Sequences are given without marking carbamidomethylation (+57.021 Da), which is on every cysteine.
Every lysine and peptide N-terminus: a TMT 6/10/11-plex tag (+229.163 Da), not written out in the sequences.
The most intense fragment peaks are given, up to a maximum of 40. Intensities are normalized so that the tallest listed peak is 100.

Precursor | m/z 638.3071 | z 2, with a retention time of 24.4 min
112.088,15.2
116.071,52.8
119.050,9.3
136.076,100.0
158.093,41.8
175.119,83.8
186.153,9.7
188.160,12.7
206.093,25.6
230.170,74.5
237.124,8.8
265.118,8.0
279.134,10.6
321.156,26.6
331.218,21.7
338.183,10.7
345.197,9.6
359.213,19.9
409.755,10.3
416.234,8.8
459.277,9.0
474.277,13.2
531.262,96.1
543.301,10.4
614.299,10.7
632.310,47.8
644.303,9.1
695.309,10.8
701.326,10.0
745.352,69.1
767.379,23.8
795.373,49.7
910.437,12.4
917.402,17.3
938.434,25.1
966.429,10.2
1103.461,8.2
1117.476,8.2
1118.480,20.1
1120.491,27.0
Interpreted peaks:
- immonium Y, 136.076
- b3, 531.262
- y1, 175.119
- whole tag, 230.170
- y5, 745.352
- b5, 795.373
- b4, 632.310
- y1-NH3, 158.093
- y2-NH3, 321.156
- b6, 938.434
- a5, 767.379
- a1, 331.218
- b1, 359.213
- y7, 917.402
- immonium R-NH3, 112.088
- a6, 910.437
- b4-H2O, 614.299
- y2, 338.183
- y4, 644.303
- int(TY-CO), 237.124
- b2, 416.234
- int(TY), 265.118
Assignment: EGDTYE(me)YR
How sure: probable
Modified residues: methylation on E6; Molecular formula: C53[13C]4H83N12[15N]O20; Theoretical neutral mass: 1274.5982 Da; Mass error: +1.1 ppm; Cleavages seen: 7 of 7; Protein's organism: Mus musculus; Measured neutral mass: 1274.600 Da; Order taken from the database: none

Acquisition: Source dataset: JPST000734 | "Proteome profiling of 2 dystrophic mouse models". Organism(s): Mus musculus. Recorded for this sample: strain: C57BL/6 background; material: tibialis anterior muscle; health: mixed: healthy and Duchenne muscular dystrophy models; time: 80 weeks of age; multiplexed genotypes: wild type, mdx, mdx52 (3 mice each); fraction: IEF fraction 32. Peptides were produced with trypsin as the protease. MS2 spectra: HCD, acquired on Q Exactive.